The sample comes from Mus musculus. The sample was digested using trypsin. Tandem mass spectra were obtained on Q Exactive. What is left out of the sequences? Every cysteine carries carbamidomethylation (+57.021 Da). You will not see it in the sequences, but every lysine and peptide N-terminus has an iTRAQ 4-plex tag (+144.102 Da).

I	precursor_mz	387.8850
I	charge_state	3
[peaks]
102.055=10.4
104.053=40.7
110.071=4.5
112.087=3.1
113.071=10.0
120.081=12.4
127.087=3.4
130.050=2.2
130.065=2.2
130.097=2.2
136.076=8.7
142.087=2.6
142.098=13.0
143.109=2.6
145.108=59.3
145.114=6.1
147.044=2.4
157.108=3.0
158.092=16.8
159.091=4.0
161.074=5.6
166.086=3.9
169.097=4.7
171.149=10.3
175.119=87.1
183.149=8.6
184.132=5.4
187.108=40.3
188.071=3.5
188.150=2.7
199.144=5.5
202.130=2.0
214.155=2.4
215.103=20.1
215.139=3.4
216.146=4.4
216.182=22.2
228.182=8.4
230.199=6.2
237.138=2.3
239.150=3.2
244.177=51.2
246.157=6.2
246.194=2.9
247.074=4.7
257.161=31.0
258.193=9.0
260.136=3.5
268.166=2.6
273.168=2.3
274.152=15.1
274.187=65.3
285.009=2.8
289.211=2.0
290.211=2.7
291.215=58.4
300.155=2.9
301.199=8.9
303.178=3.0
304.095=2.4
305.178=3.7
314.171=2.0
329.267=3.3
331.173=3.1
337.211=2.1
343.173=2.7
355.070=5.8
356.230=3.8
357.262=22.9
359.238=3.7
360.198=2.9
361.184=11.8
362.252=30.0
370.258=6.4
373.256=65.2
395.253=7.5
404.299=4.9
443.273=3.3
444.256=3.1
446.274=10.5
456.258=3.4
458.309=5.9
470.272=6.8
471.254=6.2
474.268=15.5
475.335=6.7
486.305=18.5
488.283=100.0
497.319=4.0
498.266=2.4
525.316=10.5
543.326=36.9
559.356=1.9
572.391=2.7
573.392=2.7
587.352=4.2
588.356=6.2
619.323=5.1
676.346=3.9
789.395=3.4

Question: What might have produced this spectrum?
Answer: VLEGMDVVR (0.99)

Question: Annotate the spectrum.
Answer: 102.055 = imm(E), 104.053 = imm(M), 112.087 = imm(R-NH3), 145.108 = tag ion, 157.108 = y1-H2O, 158.092 = y1-NH3, 171.149 = internal VV-CO, 175.119 = y1, 187.108 = internal DV-CO, 199.144 = internal VV, 215.103 = internal DV, 216.182 = a1, 244.177 = b1, 247.074 = internal MD, 257.161 = y2-NH3, 274.187 = y2, 300.155 = internal LEG, 304.095 = internal GMD, 314.171 = internal DVV, 329.267 = a2, 356.230 = y3-NH3, 357.262 = b2, 373.256 = y3, 458.309 = a3, 470.272 = y4-H2O, 471.254 = y4-NH3, 486.305 = b3, 488.283 = y4, 525.316 = b4-H2O, 543.326 = b4, 619.323 = y5, 676.346 = y6, 789.395 = b6

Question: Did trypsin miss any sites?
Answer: No missed sites.